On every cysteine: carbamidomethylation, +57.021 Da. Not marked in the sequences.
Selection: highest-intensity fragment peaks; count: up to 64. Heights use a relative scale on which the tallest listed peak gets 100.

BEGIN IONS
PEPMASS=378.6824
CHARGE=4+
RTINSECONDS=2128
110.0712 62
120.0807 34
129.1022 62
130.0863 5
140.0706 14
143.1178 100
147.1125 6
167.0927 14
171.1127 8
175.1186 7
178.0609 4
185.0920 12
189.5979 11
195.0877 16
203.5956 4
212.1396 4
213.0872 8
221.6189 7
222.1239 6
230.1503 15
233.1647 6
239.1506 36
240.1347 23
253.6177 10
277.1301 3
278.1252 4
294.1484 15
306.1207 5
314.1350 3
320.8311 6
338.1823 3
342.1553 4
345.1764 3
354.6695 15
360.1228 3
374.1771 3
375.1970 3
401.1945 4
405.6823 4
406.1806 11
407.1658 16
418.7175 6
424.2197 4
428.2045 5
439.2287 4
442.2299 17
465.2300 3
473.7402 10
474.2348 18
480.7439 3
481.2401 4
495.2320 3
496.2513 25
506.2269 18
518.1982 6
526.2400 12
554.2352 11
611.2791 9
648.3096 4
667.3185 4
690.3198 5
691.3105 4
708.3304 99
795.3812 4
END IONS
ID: QTGHFLQGHPDM(ox)K
Confidence: fairly high, 90%
Not ruled out: nothing close
Modified residues: oxidation on M12; Calculated monoisotopic mass: 1510.6987 Da; Error: +1.2 ppm; Matched intensity: 39%; Bonds covered: 4 of 12; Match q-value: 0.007; Precursor neutral mass: 1510.700 Da
Assignments: 110.07 [imm(H)], 120.08 [imm(F)], 129.10 [y1-H2O+], 130.09 [y1-NH3+], 147.11 [y1+], 203.60 [b4-H2O++], 213.09 [b2-NH3+], 221.62 [y4-CH4SO++], 230.15 [y2-CH4SO+], 253.62 [y4++], 277.13 [b5-H2O++], 294.15 [y2+], 342.16 [internal-GHF], 345.18 [y3-CH4SO+], 360.12 [internal-PDM(ox)], 374.18 [precursor-H2O++++], 405.68 [y7-H2O++], 406.18 [b4-H2O+], 407.17 [b4-NH3+], 428.20 [y11+++], 442.23 [y4-CH4SO+], 495.23 [b9-NH3++], 506.23 [y4+], 554.24 [b5-NH3+], 667.32 [b6-NH3+], 795.38 [b7-NH3+]

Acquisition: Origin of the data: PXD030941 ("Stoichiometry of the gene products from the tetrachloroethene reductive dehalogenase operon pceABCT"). The sample originates from Dehalobacter restrictus. Protein digestion was performed with trypsin. Acquired on Orbitrap Exploris 480 with HCD.